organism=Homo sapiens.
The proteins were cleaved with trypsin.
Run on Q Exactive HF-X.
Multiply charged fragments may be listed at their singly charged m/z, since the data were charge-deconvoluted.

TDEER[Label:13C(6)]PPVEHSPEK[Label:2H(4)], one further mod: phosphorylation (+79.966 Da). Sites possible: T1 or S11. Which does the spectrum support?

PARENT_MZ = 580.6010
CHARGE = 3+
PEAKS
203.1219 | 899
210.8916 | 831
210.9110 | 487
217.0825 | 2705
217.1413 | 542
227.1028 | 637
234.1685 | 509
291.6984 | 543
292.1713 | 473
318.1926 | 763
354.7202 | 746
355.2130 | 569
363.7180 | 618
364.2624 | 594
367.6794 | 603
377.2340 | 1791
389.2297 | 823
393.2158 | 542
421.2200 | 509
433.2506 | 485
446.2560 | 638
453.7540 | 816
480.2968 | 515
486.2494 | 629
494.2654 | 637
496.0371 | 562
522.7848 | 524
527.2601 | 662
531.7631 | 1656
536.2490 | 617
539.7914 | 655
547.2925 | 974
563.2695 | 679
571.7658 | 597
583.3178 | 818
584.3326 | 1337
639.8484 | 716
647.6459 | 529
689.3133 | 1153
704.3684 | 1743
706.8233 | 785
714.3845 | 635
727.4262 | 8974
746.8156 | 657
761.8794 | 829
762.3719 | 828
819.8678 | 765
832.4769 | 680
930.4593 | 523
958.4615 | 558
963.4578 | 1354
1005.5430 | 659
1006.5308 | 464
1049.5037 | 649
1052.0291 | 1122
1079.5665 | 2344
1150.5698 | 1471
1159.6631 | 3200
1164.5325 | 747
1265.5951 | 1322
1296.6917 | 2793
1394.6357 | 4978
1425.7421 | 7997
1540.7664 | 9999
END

Supporting ion data: b2 at 217.0825, y12^2 at 762.3719 and y13^2 at 819.8678. Fit: S11, not T1. Site assignment: S11 (TDEER[Label:13C(6)]PPVEHS[Phospho]PEK[Label:2H(4)]).

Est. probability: 99%
Peak labels: 217.0825 = b2; 367.6794 = b6^2; 377.2340 = y3; 446.2560 = y4-H3PO4; 583.3178 = y5-H3PO4; 584.3326 = y10-H3PO4^2; 689.3133 = y11-NH3^2; 762.3719 = y12^2; 819.8678 = y13^2; 930.4593 = b8; 1005.5430 = y9-H3PO4; 1265.5951 = b11-H3PO4; 1296.6917 = y11-H3PO4; 1425.7421 = y12-H3PO4; 1540.7664 = y13-H3PO4